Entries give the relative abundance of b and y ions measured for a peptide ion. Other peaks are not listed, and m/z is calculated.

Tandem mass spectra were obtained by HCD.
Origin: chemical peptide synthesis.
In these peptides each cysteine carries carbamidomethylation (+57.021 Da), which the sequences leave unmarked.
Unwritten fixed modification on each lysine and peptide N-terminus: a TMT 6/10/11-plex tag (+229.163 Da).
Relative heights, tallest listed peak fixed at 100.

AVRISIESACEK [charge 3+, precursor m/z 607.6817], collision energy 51
  253.163 / 6 y2^2
  278.692 / 33 b3^2
  301.207 / 100 b1
  376.276 / 75 y1
  378.750 / 14 b5^2
  400.276 / 86 b2
  499.813 / 19 b7^2
  505.318 / 30 y2
  543.329 / 8 b8^2
  556.377 / 14 b3
  665.349 / 20 y3
  736.386 / 9 y4
  823.418 / 6 y5
  998.620 / 6 b7

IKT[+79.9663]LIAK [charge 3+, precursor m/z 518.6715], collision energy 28
  343.254 / 13 b1
  350.760 / 26 b2^2
  376.276 / 30 y1
  441.267 / 59 b3^2
  447.313 / 100 y2
  497.809 / 24 b4^2
  554.351 / 90 b5^2
  560.397 / 60 y3
  589.869 / 11 b6^2
  606.380 / 5 y6^2
  673.481 / 77 y4

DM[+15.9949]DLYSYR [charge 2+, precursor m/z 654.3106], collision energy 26
  175.119 / 36 y1
  338.182 / 6 y2
  345.197 / 19 b1
  607.260 / 72 b3
  701.362 / 100 y5
  720.344 / 12 b4
  816.389 / 7 y6
  883.407 / 18 b5
  963.424 / 13 y7
  970.439 / 18 b6
  1133.502 / 10 b7

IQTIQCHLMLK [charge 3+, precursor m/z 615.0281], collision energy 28
  343.254 / 4 b1
  376.276 / 37 y1
  435.775 / 20 y5^2
  471.313 / 3 b2
  489.360 / 45 y2
  515.791 / 10 y6^2
  555.800 / 96 b7^2
  572.361 / 10 b3
  579.820 / 4 y7^2
  612.342 / 89 b8^2
  620.400 / 100 y3
  677.862 / 30 b9^2
  685.445 / 13 b4
  686.886 / 2 y9^2
  733.484 / 36 y4
  750.915 / 2 y10^2
  813.503 / 15 b5
  870.543 / 7 y5
  973.534 / 16 b6
  1030.574 / 2 y6

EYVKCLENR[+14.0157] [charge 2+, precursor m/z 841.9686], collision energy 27
  189.135 / 37 y1
  303.178 / 100 y2
  359.213 / 31 b1
  432.220 / 7 y3
  522.276 / 8 b2
  545.304 / 7 y4
  581.334 / 9 y7^2
  621.345 / 6 b3
  626.362 / 7 b6^2
  662.866 / 57 y8^2
  705.335 / 9 y5
  747.905 / 9 b8^2
  978.602 / 11 b4
  1161.661 / 7 y7
  1324.724 / 18 y8
  1380.760 / 48 b7
  1494.803 / 17 b8

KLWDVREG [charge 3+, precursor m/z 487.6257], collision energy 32
  294.218 / 4 b1^2
  350.760 / 4 b2^2
  443.799 / 3 b3^2
  460.251 / 61 y4
  501.313 / 100 b4^2
  550.847 / 5 b5^2
  575.278 / 2 y5
  761.358 / 3 y6
  874.442 / 3 y7

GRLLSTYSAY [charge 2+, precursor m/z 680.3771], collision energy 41
  182.081 / 100 y1
  253.118 / 31 y2
  378.750 / 12 b5^2
  429.274 / 25 b6^2
  443.293 / 17 b2
  510.806 / 29 b7^2
  554.322 / 24 b8^2
  556.377 / 7 b3
  589.840 / 5 b9^2
  756.493 / 8 b5
  857.541 / 24 b6
  1020.604 / 11 b7
  1107.636 / 13 b8

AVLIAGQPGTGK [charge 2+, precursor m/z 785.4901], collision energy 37
  301.207 / 39 b1
  376.276 / 9 y1
  400.276 / 54 b2
  433.297 / 15 y2
  513.360 / 68 b3
  534.345 / 6 y3
  591.366 / 6 y4
  626.444 / 38 b4
  688.419 / 100 y5
  697.481 / 21 b5
  754.502 / 14 b6
  816.478 / 4 y6
  873.499 / 21 y7
  882.561 / 21 b7
  944.536 / 26 y8
  1057.620 / 12 y9
  1170.704 / 8 y10
  1269.773 / 4 y11

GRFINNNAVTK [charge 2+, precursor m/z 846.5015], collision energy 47
  287.192 / 48 b1
  376.276 / 100 y1
  443.293 / 66 b2
  466.269 / 16 b6^2
  477.323 / 82 y2
  523.291 / 32 b7^2
  558.809 / 12 b8^2
  576.392 / 25 y3
  590.361 / 21 b3
  647.429 / 20 y4
  703.445 / 23 b4
  817.488 / 29 b5
  931.531 / 23 b6
  1045.574 / 16 b7

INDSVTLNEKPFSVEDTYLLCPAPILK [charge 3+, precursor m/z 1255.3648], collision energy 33
  343.254 / 12 b1
  350.252 / 3 y4^2
  376.276 / 44 y1
  457.297 / 6 b2
  489.360 / 27 y2
  514.312 / 7 y7^2
  572.324 / 41 b3
  602.444 / 2 y3
  659.356 / 7 b4
  699.497 / 78 y4
  758.425 / 11 b5
  770.534 / 8 y5
  786.953 / 46 b10^2
  835.480 / 2 b11^2
  859.472 / 8 b6
  867.586 / 100 y6
  909.014 / 13 b12^2
  952.530 / 16 b13^2
  972.556 / 8 b7
  1002.064 / 11 b14^2
  1027.617 / 47 y7
  1066.586 / 12 b15^2
  1086.599 / 4 b8
  1124.099 / 41 b16^2
  1140.701 / 25 y8
  1174.623 / 18 b17^2
  1215.642 / 11 b9
  1253.785 / 13 y9
  1275.226 / 5 y18^2
  1312.697 / 41 b19^2
  1369.239 / 29 b20^2
  1396.769 / 3 y20^2
  1416.849 / 7 y10
  1449.254 / 19 b21^2
  1517.896 / 9 y11
  1533.299 / 5 b23^2
  1572.900 / 7 b10
  1596.885 / 4 y24^2
  1632.923 / 2 y12